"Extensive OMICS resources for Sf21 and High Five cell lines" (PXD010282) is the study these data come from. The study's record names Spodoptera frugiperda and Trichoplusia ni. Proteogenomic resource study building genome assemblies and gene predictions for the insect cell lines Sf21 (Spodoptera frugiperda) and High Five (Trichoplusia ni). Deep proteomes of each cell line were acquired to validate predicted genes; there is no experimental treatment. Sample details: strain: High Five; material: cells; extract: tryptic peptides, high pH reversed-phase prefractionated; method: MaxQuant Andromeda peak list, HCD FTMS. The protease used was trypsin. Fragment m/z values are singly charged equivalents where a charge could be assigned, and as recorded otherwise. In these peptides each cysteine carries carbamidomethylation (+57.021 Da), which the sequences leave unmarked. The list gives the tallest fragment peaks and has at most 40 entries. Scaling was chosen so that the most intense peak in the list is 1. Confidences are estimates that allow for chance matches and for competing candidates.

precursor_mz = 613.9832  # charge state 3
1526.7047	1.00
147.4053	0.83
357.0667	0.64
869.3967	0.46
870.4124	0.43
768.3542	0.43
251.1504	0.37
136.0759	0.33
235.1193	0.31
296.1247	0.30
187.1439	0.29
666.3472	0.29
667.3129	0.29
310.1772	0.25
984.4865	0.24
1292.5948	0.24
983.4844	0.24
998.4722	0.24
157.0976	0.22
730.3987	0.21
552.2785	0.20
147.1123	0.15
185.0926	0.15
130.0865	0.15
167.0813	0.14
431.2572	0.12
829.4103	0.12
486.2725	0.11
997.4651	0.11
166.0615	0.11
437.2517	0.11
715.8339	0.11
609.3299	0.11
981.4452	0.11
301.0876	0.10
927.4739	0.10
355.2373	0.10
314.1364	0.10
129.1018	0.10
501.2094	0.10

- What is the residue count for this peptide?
  16 residues.

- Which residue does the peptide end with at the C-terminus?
  It is arginine (R).

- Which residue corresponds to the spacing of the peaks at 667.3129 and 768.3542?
  Subtraction gives 101.0413, which matches the residue mass of threonine (T) (101.0477).

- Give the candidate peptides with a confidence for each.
  LHLAHGTLQTTDDVYR (0.99)

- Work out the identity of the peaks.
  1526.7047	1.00 unassigned
147.4053	0.83 unassigned
357.0667	0.64 unassigned
869.3967	0.46 y7
870.4124	0.43 unassigned
768.3542	0.43 y6
251.1504	0.37 b2
136.0759	0.33 immonium Y
235.1193	0.31 unassigned
296.1247	0.30 unassigned
187.1439	0.29 unassigned
666.3472	0.29 unassigned
667.3129	0.29 y5
310.1772	0.25 unassigned
984.4865	0.24 unassigned
1292.5948	0.24 unassigned
983.4844	0.24 unassigned
998.4722	0.24 unassigned
157.0976	0.22 unassigned
730.3987	0.21 b7
552.2785	0.20 y4
147.1123	0.15 unassigned
185.0926	0.15 unassigned
130.0865	0.15 unassigned
167.0813	0.14 unassigned
431.2572	0.12 unassigned
829.4103	0.12 unassigned
486.2725	0.11 b9++
997.4651	0.11 y8
166.0615	0.11 unassigned
437.2517	0.11 y3
715.8339	0.11 unassigned
609.3299	0.11 unassigned
981.4452	0.11 unassigned
301.0876	0.10 unassigned
927.4739	0.10 unassigned
355.2373	0.10 unassigned
314.1364	0.10 unassigned
129.1018	0.10 unassigned
501.2094	0.10 unassigned